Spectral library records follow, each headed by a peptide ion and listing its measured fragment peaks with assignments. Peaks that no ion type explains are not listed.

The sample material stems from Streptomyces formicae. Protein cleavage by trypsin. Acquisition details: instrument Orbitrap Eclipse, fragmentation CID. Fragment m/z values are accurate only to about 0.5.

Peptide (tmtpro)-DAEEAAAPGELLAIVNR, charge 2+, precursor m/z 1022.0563
mz:420.27 ab:0.114 b1
mz:421.19 ab:0.030 b1 iso1
mz:501.20 ab:0.029 y4
mz:572.31 ab:0.041 y5
mz:620.37 ab:0.105 b3
mz:685.41 ab:0.031 y6
mz:721.35 ab:0.030 a4
mz:749.23 ab:0.155 b4
mz:798.42 ab:0.093 y7
mz:820.40 ab:0.174 b5
mz:891.42 ab:0.415 b6
mz:962.45 ab:0.768 b7
mz:963.43 ab:0.065 b7 iso1
mz:1013.02 ab:0.051 parent-H2O^2
mz:1064.58 ab:0.028 y10-NH3
mz:1081.66 ab:1.000 y10
mz:1082.62 ab:0.092 y10 iso1
mz:1152.69 ab:0.341 y11
mz:1223.72 ab:0.194 y12
mz:1245.55 ab:0.101 b10
mz:1294.76 ab:0.190 y13
mz:1358.53 ab:0.043 b11
mz:1423.79 ab:0.136 y14
mz:1471.72 ab:0.078 b12
mz:1542.72 ab:0.054 b13
mz:1623.86 ab:0.214 y16
mz:1624.94 ab:0.047 y16 iso1
mz:1655.79 ab:0.030 b14
mz:1868.98 ab:0.032 b16
mz:1869.83 ab:0.032 b16 iso1
Estimated probability: 99%

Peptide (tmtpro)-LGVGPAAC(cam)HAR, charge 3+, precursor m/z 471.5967
mz:175.01 ab:0.123 y1
mz:246.12 ab:0.050 y2
mz:272.12 ab:0.049 y4^2
mz:307.59 ab:0.101 y5^2
mz:364.70 ab:0.273 b5^2
mz:383.18 ab:0.134 y3
mz:391.67 ab:1.000 y7^2
mz:400.25 ab:0.200 b6^2
mz:418.29 ab:0.086 b1
mz:420.22 ab:0.944 y8^2
mz:435.71 ab:0.108 b7^2
mz:465.56 ab:0.135 parent-H2O^3
mz:475.27 ab:0.266 b2
mz:543.22 ab:0.384 y4
mz:544.20 ab:0.046 y4 iso1
mz:546.36 ab:0.067 a3
mz:574.42 ab:0.518 b3
mz:575.37 ab:0.113 b3 iso1
mz:584.30 ab:0.058 b9^2
mz:614.29 ab:0.403 y5
mz:615.23 ab:0.111 y5 iso1
mz:619.76 ab:0.117 b10^2
mz:631.44 ab:0.851 b4
mz:632.36 ab:0.134 b4 iso1
mz:685.36 ab:0.225 y6
mz:686.23 ab:0.047 y6 iso1
mz:782.37 ab:0.246 y7
mz:783.35 ab:0.080 y7 iso1
mz:799.43 ab:0.055 b6
mz:839.42 ab:0.062 y8
Estimated probability: 99%

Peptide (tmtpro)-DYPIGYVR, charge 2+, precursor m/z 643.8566
mz:420.22 ab:0.704 b1
mz:477.25 ab:0.048 y4-NH3
mz:494.24 ab:0.022 y4
mz:583.32 ab:0.106 b2
mz:584.20 ab:0.010 b2 iso1
mz:634.89 ab:0.127 parent-H2O^2
mz:704.40 ab:0.106 y6
mz:705.34 ab:0.016 y6 iso1
mz:793.39 ab:0.141 b4
mz:850.42 ab:0.148 b5
mz:867.46 ab:1.000 y7
mz:868.49 ab:0.111 y7 iso1
mz:985.42 ab:0.021 a6
mz:1013.53 ab:0.162 b6
mz:1014.44 ab:0.017 b6 iso1
mz:1112.50 ab:0.174 b7
Estimated probability: 99%

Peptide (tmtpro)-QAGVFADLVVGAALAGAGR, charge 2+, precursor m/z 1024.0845
mz:433.31 ab:0.294 b1
mz:504.30 ab:0.191 b2
mz:561.36 ab:0.267 b3
mz:632.50 ab:0.161 a4
mz:660.44 ab:0.499 b4
mz:661.53 ab:0.075 b4 iso1
mz:743.44 ab:0.437 y9
mz:807.43 ab:0.270 b5
mz:842.56 ab:0.390 y10
mz:843.46 ab:0.096 y10 iso1
mz:878.54 ab:0.196 b6
mz:941.62 ab:0.170 y11
mz:993.54 ab:1.000 b7
mz:994.53 ab:0.067 b7 iso1
mz:1015.06 ab:0.065 parent-H2O^2
mz:1054.64 ab:0.977 y12
mz:1055.57 ab:0.230 y12 iso1
mz:1106.66 ab:0.280 b8
mz:1169.64 ab:0.319 y13
mz:1205.68 ab:0.646 b9
mz:1240.69 ab:0.383 y14
mz:1304.79 ab:0.456 b10
mz:1361.76 ab:0.132 b11
mz:1387.77 ab:0.892 y15
mz:1388.74 ab:0.286 y15 iso1
mz:1432.77 ab:0.132 b12
mz:1486.80 ab:0.152 y16 or b13-NH3
mz:1503.82 ab:0.154 b13
mz:1543.89 ab:0.505 y17
mz:1544.71 ab:0.069 y17 iso1
mz:1614.87 ab:0.667 y18
mz:1615.89 ab:0.178 y18 iso1
mz:1873.09 ab:0.062 b18
Estimated probability: 99%

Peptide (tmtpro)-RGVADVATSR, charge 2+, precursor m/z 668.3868
mz:434.20 ab:0.019 y4
mz:461.29 ab:0.085 b1
mz:515.36 ab:0.034 y5-H2O
mz:533.31 ab:0.999 y5
mz:534.27 ab:0.079 y5 iso1
mz:659.87 ab:0.752 parent-H2O^2
mz:688.45 ab:0.020 b4
mz:786.52 ab:0.061 b5-NH3
mz:803.55 ab:1.000 b5
mz:804.39 ab:0.098 b5 iso1
mz:875.53 ab:0.131 y9
mz:876.51 ab:0.013 y9 iso1
mz:902.48 ab:0.021 b6
mz:973.53 ab:0.026 b7
mz:1143.68 ab:0.032 b9-H2O
mz:1161.66 ab:0.099 b9
mz:1162.57 ab:0.023 b9 iso1
Estimated probability: 99%